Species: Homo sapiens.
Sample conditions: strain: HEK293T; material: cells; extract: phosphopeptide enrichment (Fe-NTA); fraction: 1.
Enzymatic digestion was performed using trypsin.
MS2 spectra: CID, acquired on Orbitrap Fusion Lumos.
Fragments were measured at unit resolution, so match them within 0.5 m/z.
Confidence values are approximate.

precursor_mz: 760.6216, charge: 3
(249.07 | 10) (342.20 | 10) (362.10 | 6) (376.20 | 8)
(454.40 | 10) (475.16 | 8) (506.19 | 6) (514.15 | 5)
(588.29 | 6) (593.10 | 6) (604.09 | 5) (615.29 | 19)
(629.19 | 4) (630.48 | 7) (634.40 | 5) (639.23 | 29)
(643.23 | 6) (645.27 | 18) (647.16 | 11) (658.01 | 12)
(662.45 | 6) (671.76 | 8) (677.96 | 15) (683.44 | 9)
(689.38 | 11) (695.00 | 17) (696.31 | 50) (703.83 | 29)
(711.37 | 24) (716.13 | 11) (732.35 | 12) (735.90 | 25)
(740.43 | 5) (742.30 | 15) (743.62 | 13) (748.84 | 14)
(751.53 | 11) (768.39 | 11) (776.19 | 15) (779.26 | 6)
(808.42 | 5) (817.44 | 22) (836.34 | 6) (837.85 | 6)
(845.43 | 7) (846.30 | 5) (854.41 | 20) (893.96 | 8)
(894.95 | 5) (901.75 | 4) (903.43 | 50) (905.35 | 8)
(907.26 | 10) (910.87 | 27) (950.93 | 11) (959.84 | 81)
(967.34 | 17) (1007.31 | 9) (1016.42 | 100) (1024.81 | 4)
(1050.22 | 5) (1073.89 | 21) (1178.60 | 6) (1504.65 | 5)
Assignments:
| m/z | ion |
|---|---|
| 249.07 | y2 +DD |
| 362.10 | y3 +L |
| 475.16 | y4 +L |
| 647.16 | y6 +GD |
| 776.19 | y7 +E |
| 905.35 | y8 +E |
| 506.19 | b2 +(+229.16)-M(+15.99)E |
| 593.10 | b3 +S |
| 779.26 | b5 +EG |
| 836.34 | b6 +G |
| 907.26 | b7 +A |
| 454.40 | b7^2+ |
| 1504.65 | b12 |
| 817.44 | b13^2+ +E |
| 903.43 | b15^2+ +GD |
| 959.84 | b16^2+ +L |
| 1016.42 | b17^2+ +L |
| 1073.89 | b18^2+ +D |
| 629.19 | y6-H2O |
| 604.09 | b10-H3PO4^2+ |
| 639.23 | b11-H3PO4^2+ |
| 703.83 | b12-H3PO4^2+ |
| 768.39 | b13-H3PO4^2+ |
| 854.41 | b15-H3PO4^2+ |
| 910.87 | b16-H3PO4^2+ |
| 950.93 | b16-H2O^2+ |
| 967.34 | b17-H3PO4^2+ |
| 1007.31 | b17-H2O^2+ |
| 1024.81 | b18-H3PO4^2+ |
Proposed peptide: (+229.16)-M(+15.99)ESEGGADDS(+79.97)AEEGDLLDD (confidence 90%)
Molecular formula: C83[13C]4H136N20[15N]O46PS
Error: -3.6 ppm
Intensity explained: 58%
Backbone bonds with an ion: 12 of 18
Protein's organism: Homo sapiens
Specificity: one end was not made by the enzyme
Order not fixed by the main ion series: M1-E2, E4-G5, D8-A11, G14-D15